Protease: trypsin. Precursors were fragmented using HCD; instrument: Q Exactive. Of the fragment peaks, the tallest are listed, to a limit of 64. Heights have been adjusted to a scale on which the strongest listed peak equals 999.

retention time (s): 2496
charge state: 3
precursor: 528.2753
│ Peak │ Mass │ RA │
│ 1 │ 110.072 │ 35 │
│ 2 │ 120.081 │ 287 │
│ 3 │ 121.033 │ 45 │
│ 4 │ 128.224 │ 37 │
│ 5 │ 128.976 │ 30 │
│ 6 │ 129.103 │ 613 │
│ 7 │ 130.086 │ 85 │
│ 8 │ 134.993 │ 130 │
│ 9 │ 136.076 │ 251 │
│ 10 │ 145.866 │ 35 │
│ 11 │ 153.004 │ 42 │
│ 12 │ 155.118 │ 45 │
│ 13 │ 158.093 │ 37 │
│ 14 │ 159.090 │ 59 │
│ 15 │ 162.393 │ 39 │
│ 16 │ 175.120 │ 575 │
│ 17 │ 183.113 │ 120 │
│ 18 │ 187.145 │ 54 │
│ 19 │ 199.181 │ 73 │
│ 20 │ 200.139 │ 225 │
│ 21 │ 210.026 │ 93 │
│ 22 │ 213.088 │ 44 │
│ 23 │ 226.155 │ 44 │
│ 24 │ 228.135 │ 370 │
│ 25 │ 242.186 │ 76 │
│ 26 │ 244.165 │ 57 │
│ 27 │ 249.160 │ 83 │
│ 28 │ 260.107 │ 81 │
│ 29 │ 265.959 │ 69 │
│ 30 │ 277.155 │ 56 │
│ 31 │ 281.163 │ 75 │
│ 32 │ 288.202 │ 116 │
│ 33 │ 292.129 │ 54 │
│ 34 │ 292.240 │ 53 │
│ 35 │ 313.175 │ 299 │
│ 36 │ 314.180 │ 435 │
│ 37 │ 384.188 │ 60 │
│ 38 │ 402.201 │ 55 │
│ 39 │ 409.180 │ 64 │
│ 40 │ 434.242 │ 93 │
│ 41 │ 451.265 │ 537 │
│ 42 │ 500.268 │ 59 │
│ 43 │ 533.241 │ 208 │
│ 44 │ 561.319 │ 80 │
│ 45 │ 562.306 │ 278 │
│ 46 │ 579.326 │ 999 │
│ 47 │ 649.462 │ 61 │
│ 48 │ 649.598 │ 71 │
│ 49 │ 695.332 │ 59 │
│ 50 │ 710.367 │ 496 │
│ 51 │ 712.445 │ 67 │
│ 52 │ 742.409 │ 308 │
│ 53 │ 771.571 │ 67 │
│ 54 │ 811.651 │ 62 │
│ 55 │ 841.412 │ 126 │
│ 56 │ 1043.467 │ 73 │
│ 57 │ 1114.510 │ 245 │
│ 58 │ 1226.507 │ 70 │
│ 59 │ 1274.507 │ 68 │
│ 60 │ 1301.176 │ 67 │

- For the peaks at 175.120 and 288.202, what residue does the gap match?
  Gap 113.082: leucine or isoleucine (L/I), residue mass 113.084.

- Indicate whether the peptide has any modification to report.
  No, nothing to report.

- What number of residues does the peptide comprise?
  The peptide is 13 residues long.

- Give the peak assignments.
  {"175.120": "y1 +R", "288.202": "y2 +L", "451.265": "y3 +Y", "579.326": "y4 +Q", "710.367": "y5 +M", "841.412": "y6 +M", "1043.467": "y8 +SD", "1114.510": "y9 +A", "228.135": "b2 +IN", "742.409": "b7", "158.093": "y1-NH3", "434.242": "y3-NH3", "561.319": "y4-H2O", "562.306": "y4-NH3", "226.155": "b4-H2O^2", "200.139": "a2", "242.186": "int(IK)", "249.160": "int(YL-CO)", "260.107": "int(MQ)", "277.155": "int(YL)", "292.129": "int(QY)", "402.201": "int(KASD)", "136.076": "imm. Y"}

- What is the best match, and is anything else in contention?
  INIKASDMMQYLR (confident, 99%)

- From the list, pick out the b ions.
  b2 and b7.

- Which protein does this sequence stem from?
  Profilin (LOC123728780, A0ABM3DFU5), residues 127 to 139 (shared; other genes: 1).